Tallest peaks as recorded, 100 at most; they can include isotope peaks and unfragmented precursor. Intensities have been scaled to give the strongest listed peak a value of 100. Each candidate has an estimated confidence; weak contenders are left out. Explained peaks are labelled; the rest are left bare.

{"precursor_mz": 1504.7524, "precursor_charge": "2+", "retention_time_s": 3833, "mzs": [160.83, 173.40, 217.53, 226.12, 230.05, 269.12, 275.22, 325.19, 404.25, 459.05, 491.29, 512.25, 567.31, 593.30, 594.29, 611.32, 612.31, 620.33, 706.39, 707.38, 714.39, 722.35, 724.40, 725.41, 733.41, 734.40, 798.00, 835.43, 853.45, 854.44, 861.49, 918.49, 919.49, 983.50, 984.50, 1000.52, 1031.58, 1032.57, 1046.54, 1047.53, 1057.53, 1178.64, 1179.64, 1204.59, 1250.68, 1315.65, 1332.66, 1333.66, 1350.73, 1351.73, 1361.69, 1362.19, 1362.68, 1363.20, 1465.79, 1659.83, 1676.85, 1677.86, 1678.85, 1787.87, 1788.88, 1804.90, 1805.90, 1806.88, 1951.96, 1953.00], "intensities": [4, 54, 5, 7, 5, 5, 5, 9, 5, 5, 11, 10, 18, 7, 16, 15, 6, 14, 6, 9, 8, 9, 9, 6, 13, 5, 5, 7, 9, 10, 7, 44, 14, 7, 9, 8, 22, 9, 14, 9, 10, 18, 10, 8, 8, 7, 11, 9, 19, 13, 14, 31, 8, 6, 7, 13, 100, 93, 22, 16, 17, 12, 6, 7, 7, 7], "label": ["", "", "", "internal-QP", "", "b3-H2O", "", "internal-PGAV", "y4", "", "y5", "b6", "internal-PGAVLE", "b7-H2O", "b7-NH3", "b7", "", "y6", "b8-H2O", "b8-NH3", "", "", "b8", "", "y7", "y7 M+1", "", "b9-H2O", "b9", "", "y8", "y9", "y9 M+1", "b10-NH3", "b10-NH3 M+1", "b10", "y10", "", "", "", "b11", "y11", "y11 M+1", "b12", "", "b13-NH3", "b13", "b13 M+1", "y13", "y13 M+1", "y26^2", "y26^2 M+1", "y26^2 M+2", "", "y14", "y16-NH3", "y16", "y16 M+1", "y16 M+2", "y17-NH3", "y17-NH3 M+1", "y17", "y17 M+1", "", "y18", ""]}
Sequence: ATNPGAVLEFGFQPNDTAFLGQLQ[Deamidated]SSGIK [99%]
PTMs: deamidation on Q24; Share of listed intensity explained: 80%; Bond coverage: 19 of 28; Taxon: Ferrimicrobium acidiphilum; Measured neutral mass: 3007.490 Da; Residues whose order the peaks leave open: A1-N3, P4-A6, P14-N15, T17-A18, S26-K29

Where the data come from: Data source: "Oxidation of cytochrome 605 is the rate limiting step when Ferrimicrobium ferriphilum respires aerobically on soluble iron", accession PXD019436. The sample was sourced from Ferrimicrobium acidiphilum DSM 19497. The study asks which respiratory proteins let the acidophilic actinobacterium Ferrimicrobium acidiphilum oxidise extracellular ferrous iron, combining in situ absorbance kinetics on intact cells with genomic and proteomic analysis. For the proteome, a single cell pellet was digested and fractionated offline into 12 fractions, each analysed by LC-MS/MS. Recorded for this sample: run type: fraction series; strain: DSM 19497; material: cells; fraction: basic reverse phase fraction 01. Digestion protease: trypsin. The spectra come from Orbitrap Fusion, and fragmentation was by HCD.